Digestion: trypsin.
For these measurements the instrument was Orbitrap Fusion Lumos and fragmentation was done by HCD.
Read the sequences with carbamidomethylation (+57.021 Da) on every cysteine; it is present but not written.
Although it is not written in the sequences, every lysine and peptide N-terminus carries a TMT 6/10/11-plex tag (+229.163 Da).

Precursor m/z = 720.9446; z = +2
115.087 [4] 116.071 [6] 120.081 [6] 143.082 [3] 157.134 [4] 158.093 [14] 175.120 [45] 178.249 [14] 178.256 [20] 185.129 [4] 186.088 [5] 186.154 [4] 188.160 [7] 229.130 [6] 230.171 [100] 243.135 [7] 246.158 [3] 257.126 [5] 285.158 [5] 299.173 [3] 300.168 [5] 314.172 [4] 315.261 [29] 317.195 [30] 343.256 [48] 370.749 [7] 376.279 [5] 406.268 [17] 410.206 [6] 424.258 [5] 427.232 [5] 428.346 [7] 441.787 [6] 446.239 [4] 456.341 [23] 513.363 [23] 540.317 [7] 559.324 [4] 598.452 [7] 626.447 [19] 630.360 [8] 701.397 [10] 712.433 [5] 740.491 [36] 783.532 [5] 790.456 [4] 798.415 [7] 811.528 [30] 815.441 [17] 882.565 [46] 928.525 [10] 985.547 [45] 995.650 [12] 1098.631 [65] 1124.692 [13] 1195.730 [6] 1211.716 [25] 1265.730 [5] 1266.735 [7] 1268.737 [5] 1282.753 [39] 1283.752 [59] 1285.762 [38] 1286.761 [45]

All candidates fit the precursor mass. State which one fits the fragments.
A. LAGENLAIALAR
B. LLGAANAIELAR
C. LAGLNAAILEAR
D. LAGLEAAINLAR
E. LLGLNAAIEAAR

Answer: E, LLGLNAAIEAAR. Matched b and y ion counts: 5 for A, 9 for B, 5 for C, 5 for D and 21 for E.

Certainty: 99%
Marked peaks: y1 +R at 175.12 | y2 +A at 246.16 | y3 +A at 317.20 | y4 +E at 446.24 | y5 +I at 559.32 | y6 +A at 630.36 | y7 +A at 701.40 | y8 +N at 815.44 | y9 +L at 928.53 | y10 +G at 985.55 | y11 +L at 1098.63 | b1 +L at 343.26 | b2 +L at 456.34 | b3 +G at 513.36 | b4 +L at 626.45 | b5 +N at 740.49 | b6 +A at 811.53 | b7 +A at 882.57 | b8 +I at 995.65 | b9 +E at 1124.69 | b10 +A at 1195.73 | y1-NH3 at 158.09 | y2-NH3 at 229.13 | y3-NH3 at 300.17 | y8-NH3 at 798.42 | a1 at 315.26 | a2 at 428.35 | a4 at 598.45 | a6 at 783.53 | precursor-NH3++ at 712.43 | internal-AA-CO at 115.09 | internal-AA at 143.08 | internal-AI-CO at 157.13 | internal-AI at 185.13 | internal-NA at 186.09 | internal-IE at 243.14 | internal-NAA at 257.13 | internal-GLN at 285.16 | internal-LNA at 299.17 | internal-AIE at 314.17 | intact tag at 230.17